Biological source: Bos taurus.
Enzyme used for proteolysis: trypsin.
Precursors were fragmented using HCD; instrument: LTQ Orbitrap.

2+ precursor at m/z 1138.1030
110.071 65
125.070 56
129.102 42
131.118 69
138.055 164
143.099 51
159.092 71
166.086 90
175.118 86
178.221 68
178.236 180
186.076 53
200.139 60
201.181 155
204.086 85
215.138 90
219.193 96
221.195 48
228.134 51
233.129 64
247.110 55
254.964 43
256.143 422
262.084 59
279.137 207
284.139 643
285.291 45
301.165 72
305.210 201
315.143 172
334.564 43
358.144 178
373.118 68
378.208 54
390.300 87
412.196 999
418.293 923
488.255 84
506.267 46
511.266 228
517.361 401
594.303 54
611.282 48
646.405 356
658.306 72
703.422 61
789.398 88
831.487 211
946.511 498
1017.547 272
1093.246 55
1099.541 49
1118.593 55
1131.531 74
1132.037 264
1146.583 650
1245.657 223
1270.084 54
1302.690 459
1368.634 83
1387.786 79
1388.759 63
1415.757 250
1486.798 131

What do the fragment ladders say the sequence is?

For the precursor at m/z 1138.1030 in charge state 2+, the neutral mass is 2274.191 Da.

b ladder, starting at 1.007 for a proton, read from the N-terminus:
b1 418.293: +417.286 = L/I with the terminal +304.21
b2 517.361: +99.068 = V
b3 646.405: +129.044 = E
b4 703.422: +57.017 = G
b5 831.487: +128.065 = Q
b6 946.511: +115.024 = D
b7 1017.547: +71.036 = A
b8 1146.583: +129.036 = E
b9 1245.657: +99.074 = V
b10 1302.690: +57.033 = G
b11 1415.757: +113.067 = L/I
End of the b ladder to MH+ - H2O: 841.43 = an unread stretch

Together the steps give (+304.21)-LVEGQDAEVGL{841.43}, with each open stretch written as its mass. Mass does not tell L from I, so L stands for either.

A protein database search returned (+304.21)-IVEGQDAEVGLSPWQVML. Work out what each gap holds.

841.43 Da is SPWQVML, whose residues add up to 841.416.
The peptide's calculated mass is 2274.187 Da.

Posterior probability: 0.99
Fragment annotation: 159.092 immonium W | 200.139 internal QV-CO | 228.134 internal QV | 256.143 internal PW-CO | 284.139 internal PW | 305.210 tag ion | 315.143 internal WQ | 390.300 a1 | 412.196 internal PWQ | 418.293 b1 | 511.266 internal PWQV | 517.361 b2 | 646.405 b3 | 703.422 b4 | 831.487 b5 | 946.511 b6 | 1017.547 b7 | 1118.593 a8 | 1146.583 b8 | 1245.657 b9 | 1302.690 b10 | 1415.757 b11